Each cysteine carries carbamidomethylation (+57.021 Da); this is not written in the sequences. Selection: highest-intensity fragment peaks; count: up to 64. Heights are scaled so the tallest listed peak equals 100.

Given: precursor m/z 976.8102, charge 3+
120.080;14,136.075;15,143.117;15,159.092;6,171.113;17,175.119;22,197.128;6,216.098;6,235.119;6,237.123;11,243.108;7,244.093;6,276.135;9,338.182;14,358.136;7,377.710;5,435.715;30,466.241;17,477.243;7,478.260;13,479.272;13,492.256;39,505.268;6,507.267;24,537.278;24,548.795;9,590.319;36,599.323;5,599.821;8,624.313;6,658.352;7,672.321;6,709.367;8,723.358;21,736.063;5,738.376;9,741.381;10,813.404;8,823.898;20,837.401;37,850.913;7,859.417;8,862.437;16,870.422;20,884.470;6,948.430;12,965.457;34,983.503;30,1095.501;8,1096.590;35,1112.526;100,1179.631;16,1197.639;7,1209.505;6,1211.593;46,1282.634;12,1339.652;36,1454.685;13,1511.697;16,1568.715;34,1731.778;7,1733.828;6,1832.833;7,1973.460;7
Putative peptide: AVAQHPHELITYGGN[+0.9840]GAVFQNWAQYR
Certainty: 98%
Modified residues: deamidation on N15
Formula: C133H190N38O38
Monoisotopic mass: 2927.4103 Da
Intensity explained: 86%
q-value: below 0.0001
Protein: Urocanate hydratase (hutU, A0A2A6EE48)
Species: Prevotella intermedia
Stretches of unproven order: A1-V2, A3-H5, P6-H7
Marked peaks:
- 120.080: F immonium
- 136.075: Y immonium
- 143.117: a2
- 159.092: W immonium
- 171.113: b2
- 175.119: y1
- 235.119: int(HP)
- 243.108: int(QN)
- 244.093: int(N[+0.9840]GA)
- 276.135: int(FQ)
- 338.182: y2
- 435.715: b8^2
- 466.241: y3
- 477.243: int(PHEL)
- 479.272: a5
- 492.256: b9^2
- 507.267: b5
- 537.278: y4
- 548.795: b10^2
- 590.319: b11-18^2
- 599.323: b11^2
- 599.821: b11^2 iso1
- 709.367: b13^2
- 723.358: y5
- 741.381: b7
- 823.898: b16^2
- 837.401: y6
- 859.417: b17^2
- 870.422: b8
- 948.430: y7-17
- 965.457: y7
- 983.503: b9
- 1095.501: y8-17
- 1096.590: b10
- 1112.526: y8
- 1179.631: b11-18
- 1197.639: b11
- 1211.593: y9
- 1282.634: y10
- 1339.652: y11
- 1454.685: y12
- 1511.697: y13
- 1568.715: y14
- 1731.778: y15
- 1832.833: y16

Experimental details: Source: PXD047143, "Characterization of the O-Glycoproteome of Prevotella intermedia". The material is from Prevotella intermedia ATCC 25611 = DSM 20706. Experimental condition: strain: ATCC 25611. The protease used was trypsin. Mass spectrometer: Orbitrap Fusion Lumos.